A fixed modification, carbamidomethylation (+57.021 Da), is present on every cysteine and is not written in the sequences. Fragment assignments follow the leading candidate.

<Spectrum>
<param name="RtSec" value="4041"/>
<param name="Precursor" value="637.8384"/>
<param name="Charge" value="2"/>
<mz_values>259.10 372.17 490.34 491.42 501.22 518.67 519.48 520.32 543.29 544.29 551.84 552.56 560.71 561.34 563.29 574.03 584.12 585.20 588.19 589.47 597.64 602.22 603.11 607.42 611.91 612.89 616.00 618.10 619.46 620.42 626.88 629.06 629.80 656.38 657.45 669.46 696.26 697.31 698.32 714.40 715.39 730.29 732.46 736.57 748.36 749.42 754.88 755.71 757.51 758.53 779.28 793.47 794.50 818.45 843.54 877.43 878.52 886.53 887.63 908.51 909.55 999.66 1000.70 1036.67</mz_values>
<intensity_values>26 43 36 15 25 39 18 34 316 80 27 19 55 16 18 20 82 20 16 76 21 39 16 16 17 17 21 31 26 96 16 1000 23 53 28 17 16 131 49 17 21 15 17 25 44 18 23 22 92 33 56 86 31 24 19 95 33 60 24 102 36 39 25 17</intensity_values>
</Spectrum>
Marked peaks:
- 543.29: y5
- 656.38: y6 +I
- 757.51: y7 +T
- 574.03: y10^2 +M(+15.99)LE
- 619.46: b5
- 501.22: b4-NH3
- 602.22: b5-NH3
- 715.39: b6-NH3
- 490.34: a4
- 629.06: precursor-H2O^2
- 544.29: y5 isotope
- 603.11: b5-NH3 isotope
- 657.45: y6 isotope
- 758.53: y7 isotope
Ranked matches: {"QM(+15.99)LETIPGLEK": "very strong"}
Modifications: oxidation on M2; Elemental formula: C55H95N13O19S; Mass error: +2.7 ppm; From protein: tRNA uridine 5-carboxymethylaminomethyl modification enzyme MnmG (mnmG, A6QKK1); Location: 320-330

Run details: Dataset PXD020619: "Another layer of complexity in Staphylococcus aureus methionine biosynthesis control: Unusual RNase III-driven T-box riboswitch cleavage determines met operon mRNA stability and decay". Taxonomy: Staphylococcus aureus subsp. aureus str. Newman. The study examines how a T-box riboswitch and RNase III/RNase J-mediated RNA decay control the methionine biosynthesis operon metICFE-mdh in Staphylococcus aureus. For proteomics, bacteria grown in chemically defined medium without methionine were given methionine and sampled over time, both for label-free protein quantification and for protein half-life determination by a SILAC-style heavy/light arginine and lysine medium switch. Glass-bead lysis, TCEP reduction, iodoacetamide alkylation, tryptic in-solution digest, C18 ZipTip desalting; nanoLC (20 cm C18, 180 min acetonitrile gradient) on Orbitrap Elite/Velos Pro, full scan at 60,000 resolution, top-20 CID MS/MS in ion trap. Conditions of this sample: strain: Newman; material: cells; medium: chemically defined medium without methionine; treatment: methionine addition after methionine deprivation; dose: 10 mM methionine; time: 60 min after methionine addition; method: Orbitrap Elite, label-free. The protein sample was treated with trypsin for digestion. The spectra were recorded with CID fragmentation. Fragment m/z values are accurate only to about 0.5.